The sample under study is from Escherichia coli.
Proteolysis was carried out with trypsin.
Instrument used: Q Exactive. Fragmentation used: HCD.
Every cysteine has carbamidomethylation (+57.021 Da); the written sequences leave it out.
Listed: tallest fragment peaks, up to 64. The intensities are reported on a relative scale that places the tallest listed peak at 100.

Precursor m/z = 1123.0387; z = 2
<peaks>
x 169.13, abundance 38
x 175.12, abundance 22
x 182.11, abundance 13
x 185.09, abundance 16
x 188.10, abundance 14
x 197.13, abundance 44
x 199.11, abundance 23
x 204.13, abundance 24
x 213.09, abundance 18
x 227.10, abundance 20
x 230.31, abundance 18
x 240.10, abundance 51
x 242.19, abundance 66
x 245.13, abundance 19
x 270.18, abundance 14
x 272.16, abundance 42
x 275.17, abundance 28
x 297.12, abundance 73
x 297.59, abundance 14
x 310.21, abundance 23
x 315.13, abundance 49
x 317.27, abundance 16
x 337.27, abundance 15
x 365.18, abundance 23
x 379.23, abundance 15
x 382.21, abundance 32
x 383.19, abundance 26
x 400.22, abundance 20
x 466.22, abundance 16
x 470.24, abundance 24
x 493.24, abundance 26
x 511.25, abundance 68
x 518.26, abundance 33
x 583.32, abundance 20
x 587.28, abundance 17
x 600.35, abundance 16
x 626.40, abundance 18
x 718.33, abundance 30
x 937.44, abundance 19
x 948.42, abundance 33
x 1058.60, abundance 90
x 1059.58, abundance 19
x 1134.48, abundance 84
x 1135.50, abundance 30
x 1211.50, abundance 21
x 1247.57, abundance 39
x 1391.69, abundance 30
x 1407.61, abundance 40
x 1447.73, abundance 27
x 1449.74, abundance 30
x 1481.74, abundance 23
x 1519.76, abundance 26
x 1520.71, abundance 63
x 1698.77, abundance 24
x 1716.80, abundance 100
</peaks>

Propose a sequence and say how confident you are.
EQGLTPVLCIGETEAENEAGK
Certainty: 99%
Other candidates: none

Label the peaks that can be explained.
169.13	internal PV-CO
197.13	internal PV
199.11	internal TP
204.13	y2
240.10	b2-H2O
272.16	internal GLT
275.17	y3
297.12	b3-H2O
310.21	internal PVL
315.13	b3
400.22	internal QGLT
470.24	internal PVLC
511.25	b5-H2O
518.26	y5
583.32	internal PVLCI
718.33	y7
948.42	y9
1134.48	y11
1247.57	y12
1407.61	y13
1520.71	y14
1698.77	y16-H2O
1716.80	y16

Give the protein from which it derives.
Triosephosphate isomerase (tpiA, P0A860), residues 118 to 138.

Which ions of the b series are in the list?
b3.

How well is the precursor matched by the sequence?
The calculated value is m/z 1123.0363, and the resulting error is +2.2 ppm.

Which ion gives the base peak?
The peak at m/z 1716.80 belongs to y16, i.e. the last 16 residues (PVLCIGETEAENEAGK), charge 1+.